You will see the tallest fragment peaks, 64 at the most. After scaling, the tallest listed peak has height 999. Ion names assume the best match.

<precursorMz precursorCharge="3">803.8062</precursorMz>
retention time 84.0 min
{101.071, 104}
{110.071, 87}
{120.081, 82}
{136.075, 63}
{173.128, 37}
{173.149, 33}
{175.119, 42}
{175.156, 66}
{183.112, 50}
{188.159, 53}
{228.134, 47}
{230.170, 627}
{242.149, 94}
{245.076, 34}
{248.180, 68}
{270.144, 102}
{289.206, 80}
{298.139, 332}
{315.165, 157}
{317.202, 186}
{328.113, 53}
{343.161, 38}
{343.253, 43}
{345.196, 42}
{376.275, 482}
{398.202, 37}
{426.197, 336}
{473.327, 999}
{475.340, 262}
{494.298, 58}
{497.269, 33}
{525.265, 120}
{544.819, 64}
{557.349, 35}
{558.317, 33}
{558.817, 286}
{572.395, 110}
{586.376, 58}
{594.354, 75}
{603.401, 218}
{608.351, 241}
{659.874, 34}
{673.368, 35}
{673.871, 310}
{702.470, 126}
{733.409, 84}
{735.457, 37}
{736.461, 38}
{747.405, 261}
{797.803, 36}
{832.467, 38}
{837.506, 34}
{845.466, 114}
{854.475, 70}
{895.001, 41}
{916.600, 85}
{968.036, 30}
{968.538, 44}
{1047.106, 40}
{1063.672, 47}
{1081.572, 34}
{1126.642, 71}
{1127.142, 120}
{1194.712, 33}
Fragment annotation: 376.275: y1, 475.340: y2, 603.401: y3, 702.470: y4, 916.600: y6, 1063.672: y7, 1194.712: y8, 1047.106: y14(2+), 317.202: b1, 494.298: b5(2+), 558.817: b6(2+), 608.351: b7(2+), 673.871: b8(2+), 747.405: b9(2+), 854.475: b11(2+), 968.036: b13(2+), 586.376: y3-NH3, 845.466: b11-H2O(2+), 895.001: b12-H2O(2+), 289.206: a1, 797.803: p-H2O(3+), 228.134: int VQ, 101.071: Imm-Q, 120.081: Imm-F, 230.170: intact tag, 968.538: b13(2+) iso1
Interpretation: (tmt)-SPSK(tmt)EEVMFLTVQVK(tmt) (prob. 0.99)
Mods: a TMT 6/10/11-plex tag on the N-terminus, a TMT 6/10/11-plex tag on K4 and a TMT 6/10/11-plex tag on K15
Monoisotopic mass: 2408.3958 Da
Mass error: +0.4 ppm
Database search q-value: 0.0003
Protein: Alpha-2-macroglobulin (A2M, A0ABI7YCN6)
Observed mass: 2408.397 Da
Order not shown by the fragments: P2-E5, L10-T11

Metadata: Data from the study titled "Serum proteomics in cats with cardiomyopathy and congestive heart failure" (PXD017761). Species: Felis catus. The study looks for serum protein biomarkers of feline primary cardiomyopathy with congestive heart failure. Serum from cats with cardiomyopathy and congestive heart failure, cats with asymptomatic cardiomyopathy and healthy cats was compared by TMT-based quantitative proteomics. Each run is a TMT sixplex pool of five samples plus a pooled internal standard. The sample: material: serum. The proteins underwent trypsin digestion. The mass spectrometer was Q Exactive.